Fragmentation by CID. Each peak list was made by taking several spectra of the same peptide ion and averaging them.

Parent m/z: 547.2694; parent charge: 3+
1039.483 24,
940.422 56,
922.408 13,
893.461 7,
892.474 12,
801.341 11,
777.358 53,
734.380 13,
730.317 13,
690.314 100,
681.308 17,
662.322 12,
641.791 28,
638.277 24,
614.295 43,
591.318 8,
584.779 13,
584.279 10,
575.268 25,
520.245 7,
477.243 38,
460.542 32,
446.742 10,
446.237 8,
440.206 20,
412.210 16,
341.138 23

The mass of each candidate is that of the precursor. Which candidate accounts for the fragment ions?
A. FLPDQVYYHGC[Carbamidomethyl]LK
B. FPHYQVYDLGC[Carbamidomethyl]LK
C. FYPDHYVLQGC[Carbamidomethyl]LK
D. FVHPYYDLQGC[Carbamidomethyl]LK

Answer: A
How many b and y ions does each candidate match? 9 for A, 1 for B, 2 for C and 2 for D.

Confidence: 99%
Annotation: y4 = 477.243; y5 = 614.295; y6 = 777.358; y7 = 940.422; y8 = 1039.483; y8(2+) = 520.245; y9(2+) = 584.279; y10(2+) = 641.791; y11(2+) = 690.314; y11(3+) = 460.542; y11-H2O(2+) = 681.308; int. PDQ = 341.138; int. PDQV = 440.206; y9(2+) M+1 = 584.779